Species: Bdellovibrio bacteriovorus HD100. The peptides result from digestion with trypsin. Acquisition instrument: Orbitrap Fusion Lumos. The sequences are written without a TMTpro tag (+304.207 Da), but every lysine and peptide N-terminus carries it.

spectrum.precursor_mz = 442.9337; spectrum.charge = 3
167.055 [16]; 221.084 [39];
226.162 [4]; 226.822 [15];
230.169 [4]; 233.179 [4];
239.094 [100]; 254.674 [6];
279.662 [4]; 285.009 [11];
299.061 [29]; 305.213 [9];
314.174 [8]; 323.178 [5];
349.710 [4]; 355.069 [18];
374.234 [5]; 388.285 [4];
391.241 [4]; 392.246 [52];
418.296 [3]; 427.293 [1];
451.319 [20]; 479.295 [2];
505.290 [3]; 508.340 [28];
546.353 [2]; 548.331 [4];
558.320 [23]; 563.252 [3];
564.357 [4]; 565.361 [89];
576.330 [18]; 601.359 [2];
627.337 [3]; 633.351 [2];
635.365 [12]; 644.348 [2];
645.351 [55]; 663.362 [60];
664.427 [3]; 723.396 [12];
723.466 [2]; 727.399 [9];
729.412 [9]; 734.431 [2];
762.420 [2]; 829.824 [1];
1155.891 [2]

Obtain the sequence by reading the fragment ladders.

Given a precursor m/z of 442.9337 and a charge of 3+, the neutral mass equals 1325.779 Da.

y series, reading in from the C-terminus, initial value water plus a proton (19.018):
y1 451.319: +432.301 = K(+304.21)
y2 508.340: +57.021 = G
y3 565.361: +57.021 = G
y4 664.427: +99.066 = V
End of the y ladder to MH+: 662.36 = a gap (residues unknown)

Stepping through the b ions from the N-terminus, beginning from a proton (1.007):
b1 392.246: +391.239 = S with the terminal +304.21
b3 576.330: +184.084 = possibly P + S (order not shown)
b4 663.362: +87.032 = S

The steps fix S<184.084>SVGGK, where a mass stands for residues that they leave open.

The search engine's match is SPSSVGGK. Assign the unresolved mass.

184.084 Da is PS, whose residues add up to 184.085.
The whole peptide comes to 1325.780 Da, against 1325.779 measured.

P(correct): 99%
What each peak is: [(226.16, "y1^2+"), (254.67, "y2^2+"), (305.21, "whole tag"), (392.25, "b1"), (451.32, "y1"), (508.34, "y2"), (548.33, "a3"), (558.32, "b3-H2O"), (565.36, "y3"), (576.33, "b3"), (635.37, "a4"), (645.35, "b4-H2O"), (663.36, "b4"), (664.43, "y4"), (734.43, "y5-NH3")]